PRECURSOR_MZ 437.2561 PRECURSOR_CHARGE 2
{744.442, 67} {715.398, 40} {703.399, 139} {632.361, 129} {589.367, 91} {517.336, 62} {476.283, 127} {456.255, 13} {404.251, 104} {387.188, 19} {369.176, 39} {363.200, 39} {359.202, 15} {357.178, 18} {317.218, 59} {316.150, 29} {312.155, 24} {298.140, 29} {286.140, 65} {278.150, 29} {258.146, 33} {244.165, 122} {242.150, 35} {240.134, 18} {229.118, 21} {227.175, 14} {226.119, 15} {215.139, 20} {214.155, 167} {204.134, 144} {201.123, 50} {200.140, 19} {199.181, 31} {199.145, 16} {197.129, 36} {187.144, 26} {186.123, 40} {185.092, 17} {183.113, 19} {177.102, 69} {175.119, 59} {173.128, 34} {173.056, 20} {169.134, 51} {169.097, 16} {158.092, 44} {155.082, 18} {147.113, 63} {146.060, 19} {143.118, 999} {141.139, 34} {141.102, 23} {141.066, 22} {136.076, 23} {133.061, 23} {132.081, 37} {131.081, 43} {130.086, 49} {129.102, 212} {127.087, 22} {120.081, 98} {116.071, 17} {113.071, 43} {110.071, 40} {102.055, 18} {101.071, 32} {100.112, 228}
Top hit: (+57.02)-LADISLGK - 85%
Mods: carbamidomethylation on the N-terminus
Monoisotopic mass: 872.4967 Da
Bond coverage: 7 of 7
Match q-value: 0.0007
Protein: Desmoglein-1 (DSG1, Q02413)
Position in protein: 758-765
Organism: Homo sapiens
Precursor neutral mass: 872.498 Da
Stretches of unproven order: none
Fragment assignments:
143.118,a1
129.102,y1-H2O
214.155,a2
204.134,y2
703.399,y7
632.361,y6
404.251,y4
147.113,y1
517.336,y5
317.218,y3
201.123,int. IS
130.086,y1-NH3
186.123,y2-H2O
242.150,b2
173.128,int. IS-CO
258.146,int. SLG
298.140,int. DIS-H2O
316.150,int. DIS
229.118,int. DI
183.113,int. IS-H2O
387.188,int. ADIS
357.178,b3
240.134,int. SLG-H2O

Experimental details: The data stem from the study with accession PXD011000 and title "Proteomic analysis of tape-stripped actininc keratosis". The sample analysed here came from Homo sapiens. Tape-stripped stratum corneum; RapiGest extraction with sonication and heating, TCEP reduction, iodoacetamide alkylation, trypsin digestion, Oasis HLB desalting; label-free LC-MS/MS on Q Exactive. Conditions of this sample: material: skin stratum corneum (tape strip); clinical group: actinic keratosis lesion. Digestion: trypsin. Fragmentation was carried out by HCD, with Q Exactive as the instrument.